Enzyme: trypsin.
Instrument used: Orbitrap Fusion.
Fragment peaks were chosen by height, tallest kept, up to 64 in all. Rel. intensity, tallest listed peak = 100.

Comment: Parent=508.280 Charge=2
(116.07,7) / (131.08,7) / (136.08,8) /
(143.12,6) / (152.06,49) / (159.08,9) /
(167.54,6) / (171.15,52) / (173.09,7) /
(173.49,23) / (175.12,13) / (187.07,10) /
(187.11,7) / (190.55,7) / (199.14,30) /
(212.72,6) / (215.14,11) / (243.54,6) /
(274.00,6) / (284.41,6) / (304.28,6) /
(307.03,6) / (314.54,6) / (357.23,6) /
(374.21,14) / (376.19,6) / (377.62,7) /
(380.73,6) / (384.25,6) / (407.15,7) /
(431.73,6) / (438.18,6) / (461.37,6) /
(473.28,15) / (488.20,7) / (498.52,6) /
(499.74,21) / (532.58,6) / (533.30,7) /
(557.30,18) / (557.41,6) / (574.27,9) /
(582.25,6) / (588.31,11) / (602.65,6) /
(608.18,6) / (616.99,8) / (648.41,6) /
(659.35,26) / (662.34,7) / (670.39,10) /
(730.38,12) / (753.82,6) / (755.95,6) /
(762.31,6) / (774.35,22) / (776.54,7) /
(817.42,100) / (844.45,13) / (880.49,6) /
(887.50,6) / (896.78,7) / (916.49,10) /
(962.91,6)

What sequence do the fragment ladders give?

The neutral mass calculated from the precursor m/z 508.280 and charge 2+ is 1014.545 Da.

The y-ion series, read from the C-terminus, with a start of 19.018 (water plus a proton):
y1 175.12: +156.10 = R
y ion 374.21: +199.09 = possibly A + Q (order not shown)
y ion 473.28: +99.07 = V
y ion 588.31: +115.03 = D
y ion 659.35: +71.04 = A
y ion 730.38: +71.03 = A
y ion 817.42: +87.04 = S
y ion 916.49: +99.07 = V
From: last y ion; to: whole peptide (MH+); difference: 99.06 = V

From these steps alone: VVSAADV(199.09 Da)R.

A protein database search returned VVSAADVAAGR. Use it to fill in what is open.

199.09 Da is AAG, whose residues add up to 199.096.
The peptide's calculated mass is 1014.546 Da.

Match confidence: 0.99
Peak annotations: 817.42 = y9, 171.15 = a2, 199.14 = b2, 659.35 = y7, 473.28 = y5, 374.21 = y4, 175.12 = y1, 730.38 = y8, 588.31 = y6, 916.49 = y10